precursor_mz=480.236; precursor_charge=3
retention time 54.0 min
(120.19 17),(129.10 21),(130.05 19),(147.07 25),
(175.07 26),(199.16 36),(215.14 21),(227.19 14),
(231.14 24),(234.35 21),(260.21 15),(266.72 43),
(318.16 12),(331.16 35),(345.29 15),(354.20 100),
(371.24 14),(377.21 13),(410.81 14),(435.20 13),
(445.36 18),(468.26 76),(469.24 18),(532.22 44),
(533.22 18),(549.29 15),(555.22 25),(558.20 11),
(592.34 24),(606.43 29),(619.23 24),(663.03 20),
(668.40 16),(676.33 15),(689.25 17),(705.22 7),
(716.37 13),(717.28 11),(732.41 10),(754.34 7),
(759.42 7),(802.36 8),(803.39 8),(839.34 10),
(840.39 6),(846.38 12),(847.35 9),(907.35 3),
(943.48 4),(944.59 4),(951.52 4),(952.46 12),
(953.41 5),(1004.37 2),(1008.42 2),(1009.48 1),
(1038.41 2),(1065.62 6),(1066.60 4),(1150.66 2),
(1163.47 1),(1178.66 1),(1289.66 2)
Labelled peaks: 120.19 (imm F) | 147.07 (a1) | 175.07 (y1 or b1) | 266.72 (y4 2+) | 331.16 (b2) | 345.29 (b5-H2O 2+) | 354.20 (b5 2+) | 410.81 (b6 2+) | 435.20 (y3) | 445.36 (b3 or b7-H2O 2+) | 532.22 (y4) | 533.22 (y4 isotope) | 555.22 (y9 2+) | 592.34 (b4) | 619.23 (y5) | 689.25 (b5-H2O) | 732.41 (y6) | 802.36 (b6-H2O) | 907.35 (b7) | 1004.37 (b8)
Best hit: [+43.0058]-MRNFDLSPLM[+15.9949]R, probability 85%; else anything else, probability 15%
Elemental formula: C60H99N19O18S2; Neutral mass: 1437.686 Da

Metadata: Protein digestion was performed with trypsin. Instrument and fragmentation method: Orbitrap Fusion, HCD. Fragment tolerance: 0.5 m/z.